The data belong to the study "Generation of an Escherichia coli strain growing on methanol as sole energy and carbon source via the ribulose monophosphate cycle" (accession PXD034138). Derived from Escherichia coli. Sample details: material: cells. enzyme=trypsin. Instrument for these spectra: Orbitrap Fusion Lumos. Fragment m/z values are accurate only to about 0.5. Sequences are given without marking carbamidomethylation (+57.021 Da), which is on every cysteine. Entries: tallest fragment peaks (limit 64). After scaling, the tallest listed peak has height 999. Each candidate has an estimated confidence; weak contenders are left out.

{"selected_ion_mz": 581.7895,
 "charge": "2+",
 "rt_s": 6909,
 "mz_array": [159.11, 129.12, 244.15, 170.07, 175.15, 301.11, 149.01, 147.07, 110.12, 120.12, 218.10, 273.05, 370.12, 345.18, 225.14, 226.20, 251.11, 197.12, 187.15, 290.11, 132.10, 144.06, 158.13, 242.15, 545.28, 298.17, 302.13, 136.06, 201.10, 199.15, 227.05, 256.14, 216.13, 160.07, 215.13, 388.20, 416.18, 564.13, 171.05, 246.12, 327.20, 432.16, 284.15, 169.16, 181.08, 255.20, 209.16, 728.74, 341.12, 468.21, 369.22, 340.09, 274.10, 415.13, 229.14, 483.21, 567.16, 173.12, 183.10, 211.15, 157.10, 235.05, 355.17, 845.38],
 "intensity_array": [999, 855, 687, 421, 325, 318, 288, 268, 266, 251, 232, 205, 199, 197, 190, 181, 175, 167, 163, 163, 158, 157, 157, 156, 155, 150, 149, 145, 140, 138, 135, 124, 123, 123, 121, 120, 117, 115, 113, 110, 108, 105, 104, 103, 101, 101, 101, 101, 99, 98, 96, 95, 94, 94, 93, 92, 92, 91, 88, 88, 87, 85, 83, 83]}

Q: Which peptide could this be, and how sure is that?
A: WMNWSLTPK (prob. 0.99)

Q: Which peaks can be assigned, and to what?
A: y(1)-H2O (129.12), y(2) (244.15), y(1) (147.07), y(3) (345.18), a(2) (290.11), y(5) (545.28), y(3)-H2O (327.20), b(3) (432.16), b(3)-NH3 (415.13), y(7) (845.38)

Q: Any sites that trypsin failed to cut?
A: None were missed.

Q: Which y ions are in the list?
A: y1, y2, y3, y5 and y7.